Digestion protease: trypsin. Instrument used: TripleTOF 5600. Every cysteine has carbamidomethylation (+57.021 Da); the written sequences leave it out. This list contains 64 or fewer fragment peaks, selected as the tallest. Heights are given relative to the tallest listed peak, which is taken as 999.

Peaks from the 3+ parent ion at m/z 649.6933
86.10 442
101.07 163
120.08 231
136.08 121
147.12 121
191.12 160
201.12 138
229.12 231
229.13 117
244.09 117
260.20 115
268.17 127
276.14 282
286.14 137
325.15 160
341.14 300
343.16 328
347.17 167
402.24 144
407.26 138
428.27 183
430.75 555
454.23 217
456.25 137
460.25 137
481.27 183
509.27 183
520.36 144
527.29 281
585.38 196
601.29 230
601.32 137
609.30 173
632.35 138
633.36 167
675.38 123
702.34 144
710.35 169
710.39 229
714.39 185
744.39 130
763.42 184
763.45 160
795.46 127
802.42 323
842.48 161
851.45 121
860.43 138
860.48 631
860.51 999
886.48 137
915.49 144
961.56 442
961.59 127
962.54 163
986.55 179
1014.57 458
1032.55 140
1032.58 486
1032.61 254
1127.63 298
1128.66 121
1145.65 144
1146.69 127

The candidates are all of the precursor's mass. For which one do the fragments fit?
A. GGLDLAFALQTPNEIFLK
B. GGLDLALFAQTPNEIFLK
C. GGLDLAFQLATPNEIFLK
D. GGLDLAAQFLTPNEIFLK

Chosen: C (GGLDLAFQLATPNEIFLK). b and y ions matched to peaks: 8 for A, 8 for B, 12 for C and 9 for D.

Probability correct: 0.99
Assignments: {"y2": 260.20, "y3": 407.26, "y4": 520.36, "y6": 763.45, "y7": 860.48, "y7²⁺": 430.75, "y8": 961.56, "y8²⁺": 481.27, "y9": 1032.58, "y10": 1145.65, "b4": 343.16, "b5": 456.25, "b6": 527.29, "b8": 802.42, "b9": 915.49, "b10": 986.55, "y5-NH3": 632.35, "y7-H2O": 842.48, "y9-H2O": 1014.57, "y10-H2O": 1127.63, "y10-NH3": 1128.66, "b4-H2O": 325.15, "b6-H2O": 509.27, "int(GLD)": 286.14, "int(PNEI)": 454.23, "int(PNEIFL)": 714.39, "immonium L/I": 86.10, "immonium F": 120.08}